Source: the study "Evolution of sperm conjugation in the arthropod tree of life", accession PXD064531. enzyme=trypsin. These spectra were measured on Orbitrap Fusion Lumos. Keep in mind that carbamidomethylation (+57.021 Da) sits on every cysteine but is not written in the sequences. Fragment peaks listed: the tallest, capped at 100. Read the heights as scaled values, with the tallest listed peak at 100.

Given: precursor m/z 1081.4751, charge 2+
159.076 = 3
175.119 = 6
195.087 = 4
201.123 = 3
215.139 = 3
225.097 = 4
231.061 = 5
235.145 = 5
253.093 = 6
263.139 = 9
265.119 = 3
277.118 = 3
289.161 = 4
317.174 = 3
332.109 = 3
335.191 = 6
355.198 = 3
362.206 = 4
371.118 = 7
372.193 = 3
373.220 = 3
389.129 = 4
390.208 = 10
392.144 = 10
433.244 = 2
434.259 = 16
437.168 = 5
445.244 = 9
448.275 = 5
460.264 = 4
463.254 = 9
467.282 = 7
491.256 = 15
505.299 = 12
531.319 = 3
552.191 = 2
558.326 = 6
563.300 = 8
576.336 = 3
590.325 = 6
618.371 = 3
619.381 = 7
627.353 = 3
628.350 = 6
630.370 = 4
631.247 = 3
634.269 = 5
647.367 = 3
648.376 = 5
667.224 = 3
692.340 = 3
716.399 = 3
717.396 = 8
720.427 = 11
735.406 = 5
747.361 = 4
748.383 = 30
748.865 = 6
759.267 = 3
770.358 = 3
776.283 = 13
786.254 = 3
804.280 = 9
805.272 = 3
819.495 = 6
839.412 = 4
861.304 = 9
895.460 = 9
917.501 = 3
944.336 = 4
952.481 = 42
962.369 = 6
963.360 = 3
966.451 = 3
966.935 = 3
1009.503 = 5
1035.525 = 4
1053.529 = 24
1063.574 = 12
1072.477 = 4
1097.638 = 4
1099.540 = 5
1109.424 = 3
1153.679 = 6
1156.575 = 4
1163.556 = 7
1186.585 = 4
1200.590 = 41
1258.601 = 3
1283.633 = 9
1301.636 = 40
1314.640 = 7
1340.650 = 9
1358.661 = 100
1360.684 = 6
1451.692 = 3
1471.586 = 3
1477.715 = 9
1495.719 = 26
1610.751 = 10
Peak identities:
m/z 175.119: y1 +R
m/z 289.161: y3 +GG
m/z 390.208: y4 +T
m/z 491.256: y5 +T
m/z 590.325: y6 +V
m/z 748.383: y8 +GT
m/z 895.460: y9 +F
m/z 952.481: y10 +G
m/z 1053.529: y11 +T
m/z 1200.590: y12 +F
m/z 1301.636: y13 +T
m/z 1358.661: y14 +G
m/z 1495.719: y15 +H
m/z 1610.751: y16 +D
m/z 966.451: y19^2 +TGY
m/z 231.061: b2 +DD
m/z 332.109: b3 +T
m/z 389.129: b4 +G
m/z 552.191: b5 +Y
m/z 667.224: b6 +D
m/z 804.280: b7 +H
m/z 861.304: b8 +G
m/z 1109.424: b10 +TF
m/z 1471.586: b14
m/z 372.193: y4-18
m/z 1035.525: y11-18
m/z 1283.633: y13-18
m/z 1340.650: y14-18
m/z 1477.715: y15-18
m/z 371.118: b4-18
m/z 786.254: b7-18
m/z 944.336: b9-18
m/z 776.283: a7
m/z 1072.477: p-18^2
m/z 159.076: internal-TG
m/z 195.087: internal-HG
m/z 201.123: internal-TV
m/z 225.097: internal-DH-28
m/z 253.093: internal-DH
m/z 437.168: internal-DTGY
Proposed peptide: DDTGYDHGTFTGFGTVTTGGR (firm, 99%)
Mods: none
Calculated monoisotopic mass: 2160.9348 Da
Matched intensity: 61%
Bond coverage: 18 of 20
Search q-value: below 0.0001
Source protein: Peptidase S1 domain-containing protein (g.1165, A0A1B6GT91)
Location: 60-80
Observed mass: 2160.936 Da